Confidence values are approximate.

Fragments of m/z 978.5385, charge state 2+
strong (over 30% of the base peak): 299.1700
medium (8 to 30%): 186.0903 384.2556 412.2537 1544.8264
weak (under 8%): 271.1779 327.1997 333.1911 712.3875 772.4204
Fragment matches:
- b2, 186.0903
- a3, 271.1779
- b3, 299.1700
- b4, 412.2537
- y13, 1544.8264
Best candidate: ANIIFSYVRAIGIPEHR [0.60]
Observed mass: 1955.062 Da

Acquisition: Biological source: Homo sapiens. Experimental condition: strain: A549 cell line; material: cells. Peptides were produced with trypsin as the protease. The instrument used was maXis.